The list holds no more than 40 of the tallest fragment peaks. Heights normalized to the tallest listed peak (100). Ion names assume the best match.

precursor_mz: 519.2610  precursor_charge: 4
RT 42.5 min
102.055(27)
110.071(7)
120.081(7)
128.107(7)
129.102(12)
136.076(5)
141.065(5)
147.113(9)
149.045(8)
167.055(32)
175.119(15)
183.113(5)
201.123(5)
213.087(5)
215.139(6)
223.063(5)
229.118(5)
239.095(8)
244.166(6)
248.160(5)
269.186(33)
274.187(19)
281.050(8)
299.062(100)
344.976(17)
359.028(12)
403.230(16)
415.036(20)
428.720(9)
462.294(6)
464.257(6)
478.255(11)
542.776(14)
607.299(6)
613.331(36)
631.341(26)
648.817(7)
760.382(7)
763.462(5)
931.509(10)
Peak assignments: y1 +R = 175.119, y2 +V = 274.187, y3 +E = 403.230, y5 +LD = 631.341, y6 +E = 760.382, b7²⁺ = 428.720, b8²⁺ +V = 478.255, b9²⁺ +E = 542.776, b10²⁺ +E = 607.299, y5-H2O = 613.331, b11-H2O²⁺ = 648.817, immonium E = 102.055
Match: RKPTPM[+15.9949]EVEETELDEVR
Certainty: confident
Modified residues: oxidation on M6
Molecular formula: C86H144N24O33S
Backbone bonds with an ion: 9 of 16
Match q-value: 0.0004
Source protein: CG6997 (CG6997, Q5IFB6)
Protein positions: 12-28
Organism: Drosophila melanogaster
Stretches of unproven order: R1-E7, L13-D14

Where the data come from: The sample derives from Drosophila melanogaster. Cleaved with trypsin. Precursors were fragmented using HCD; instrument: Q Exactive.